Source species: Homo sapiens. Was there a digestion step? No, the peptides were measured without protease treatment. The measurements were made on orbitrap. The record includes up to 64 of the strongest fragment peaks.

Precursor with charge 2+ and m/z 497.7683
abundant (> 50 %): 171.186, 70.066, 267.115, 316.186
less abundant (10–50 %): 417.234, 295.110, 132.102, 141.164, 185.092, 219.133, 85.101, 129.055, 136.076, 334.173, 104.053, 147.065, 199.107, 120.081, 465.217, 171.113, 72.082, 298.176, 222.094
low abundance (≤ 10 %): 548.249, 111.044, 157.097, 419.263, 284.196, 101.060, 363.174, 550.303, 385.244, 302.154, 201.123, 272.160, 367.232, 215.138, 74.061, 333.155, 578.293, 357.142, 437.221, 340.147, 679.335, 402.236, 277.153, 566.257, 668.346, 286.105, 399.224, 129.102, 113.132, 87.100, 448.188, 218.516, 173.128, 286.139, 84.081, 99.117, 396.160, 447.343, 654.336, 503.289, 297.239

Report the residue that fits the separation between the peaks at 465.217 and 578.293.
Delta = 113.076; match: leucine or isoleucine (L/I) (residue mass 113.084).

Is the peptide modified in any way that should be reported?
Nope.

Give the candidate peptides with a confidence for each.
MYLGITPSI, probability 0.99

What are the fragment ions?
132.102 [y1], 219.133 [y2], 316.186 [y3], 417.234 [y4], 295.110 [b2], 465.217 [b4], 578.293 [b5], 201.123 [y2-H2O], 298.176 [y3-H2O], 399.224 [y4-H2O], 267.115 [a2], 437.221 [a4], 550.303 [a5], 157.097 [int(PS-CO)], 171.113 [int(LG)], 185.092 [int(PS)], 199.107 [int(TP)], 215.138 [int(IT)], 272.160 [int(GIT)], 277.153 [int(YL)], 284.196 [int(LGI)], 286.139 [int(TPS)], 334.173 [int(YLG)], 385.244 [int(LGIT)], 70.066 [imm P], 74.061 [imm T], 104.053 [imm M], 136.076 [imm Y]

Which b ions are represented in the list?
b2, b4 and b5.

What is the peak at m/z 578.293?
Ion: b5. m/z: 578.293. Corresponds to the first 5 residues (MYLGI), charge 1+.